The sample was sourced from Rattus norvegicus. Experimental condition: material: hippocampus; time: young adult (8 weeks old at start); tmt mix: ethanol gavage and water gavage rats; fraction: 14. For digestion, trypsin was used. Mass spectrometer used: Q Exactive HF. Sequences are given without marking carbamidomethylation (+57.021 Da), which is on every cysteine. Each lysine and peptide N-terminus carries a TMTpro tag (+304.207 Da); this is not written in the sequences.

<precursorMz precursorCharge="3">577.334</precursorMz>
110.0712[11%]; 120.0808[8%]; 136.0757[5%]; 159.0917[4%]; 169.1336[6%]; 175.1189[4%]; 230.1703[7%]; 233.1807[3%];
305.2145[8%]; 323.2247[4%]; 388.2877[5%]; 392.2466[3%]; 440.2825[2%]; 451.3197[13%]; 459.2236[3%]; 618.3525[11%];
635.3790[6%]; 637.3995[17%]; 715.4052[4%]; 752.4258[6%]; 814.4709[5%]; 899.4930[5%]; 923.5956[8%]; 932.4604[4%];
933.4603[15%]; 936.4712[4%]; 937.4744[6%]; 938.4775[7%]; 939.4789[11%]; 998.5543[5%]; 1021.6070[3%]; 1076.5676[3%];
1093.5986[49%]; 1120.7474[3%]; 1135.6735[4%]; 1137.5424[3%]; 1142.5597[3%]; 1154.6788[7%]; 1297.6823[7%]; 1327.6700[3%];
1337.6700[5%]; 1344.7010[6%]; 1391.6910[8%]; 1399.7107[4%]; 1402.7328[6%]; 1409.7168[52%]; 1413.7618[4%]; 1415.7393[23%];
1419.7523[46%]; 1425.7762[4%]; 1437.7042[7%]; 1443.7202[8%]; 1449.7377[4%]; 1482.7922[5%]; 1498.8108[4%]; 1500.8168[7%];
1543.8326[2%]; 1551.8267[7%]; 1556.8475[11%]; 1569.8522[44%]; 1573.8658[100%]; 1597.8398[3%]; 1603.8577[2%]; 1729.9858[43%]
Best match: SSRPVFDWK 99%
PTMs: only the fixed ones
Backbone bonds with an ion: 7 of 8
Protein match: Glutaryl-CoA dehydrogenase, mitochondrial (Gcdh, A6IY64)
Protein positions: 52-60
Observed mass: 1728.980 Da
Order not shown by the fragments: S2-R3
Annotation: b7 (1093.5986); precursor (1729.9858); y2 (637.3995); y1 (451.3197); b3-17 (618.3525); intact tag (305.2145); imm(F) (120.0808); y3 (752.4258); b3 (635.3790); y5 (998.5543); y4 (899.4930); b5-17 (814.4709); imm(W) (159.0917); b4-17 (715.4052); b1 (392.2466); b7-17 (1076.5676); PVFD internal (459.2236)